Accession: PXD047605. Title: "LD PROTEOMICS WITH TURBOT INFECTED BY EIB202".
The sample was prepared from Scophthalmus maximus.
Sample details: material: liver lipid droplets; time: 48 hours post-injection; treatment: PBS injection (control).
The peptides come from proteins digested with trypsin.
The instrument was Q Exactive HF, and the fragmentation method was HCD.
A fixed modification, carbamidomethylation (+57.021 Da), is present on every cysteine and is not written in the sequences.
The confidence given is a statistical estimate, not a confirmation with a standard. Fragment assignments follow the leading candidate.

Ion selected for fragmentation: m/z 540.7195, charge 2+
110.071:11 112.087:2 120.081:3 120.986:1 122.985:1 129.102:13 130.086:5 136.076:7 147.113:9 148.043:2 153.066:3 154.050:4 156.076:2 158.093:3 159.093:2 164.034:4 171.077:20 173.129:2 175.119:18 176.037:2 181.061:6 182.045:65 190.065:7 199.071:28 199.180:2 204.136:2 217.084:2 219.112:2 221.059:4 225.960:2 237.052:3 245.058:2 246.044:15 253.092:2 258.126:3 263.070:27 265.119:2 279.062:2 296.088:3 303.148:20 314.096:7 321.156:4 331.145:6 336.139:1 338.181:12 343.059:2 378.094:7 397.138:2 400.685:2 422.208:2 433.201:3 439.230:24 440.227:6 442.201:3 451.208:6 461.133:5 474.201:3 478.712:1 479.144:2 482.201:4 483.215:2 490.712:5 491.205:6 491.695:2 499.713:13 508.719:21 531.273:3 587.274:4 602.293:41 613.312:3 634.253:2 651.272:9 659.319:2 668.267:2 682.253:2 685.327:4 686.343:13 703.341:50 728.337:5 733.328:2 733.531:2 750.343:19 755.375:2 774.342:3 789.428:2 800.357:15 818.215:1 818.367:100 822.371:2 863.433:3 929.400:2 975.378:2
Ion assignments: 112.087 = imm R-NH3, 136.076 = imm Y, 158.093 = y1-NH3+, 175.119 = y1+, 199.071 = b2-CH4SO+, 217.084 = DT internal, 245.058 = b2-H2O+, 263.070 = b2+, 265.119 = TY internal, 314.096 = b3-CH4SO+, 321.156 = y2-NH3+, 338.181 = y2+, 378.094 = b3+, 400.685 = y6-H2O++, 422.208 = y3-NH3+, 439.230 = y3+, 461.133 = b4-H2O+, 474.201 = y7-H2O++, 479.144 = b4+, 508.719 = precursor-CH4SO++, 602.293 = y4+, 685.327 = y5-H2O+, 703.341 = y5+, 800.357 = y6-H2O+, 818.367 = y6+
Match: DM(+15.99)DTYTYR [near certain]
Modified residues: oxidation on M2
Calculated mass: 1079.4230 Da
Error: +1.4 ppm
Matched intensity: 52%
Residues the ladder does not order: D1-M2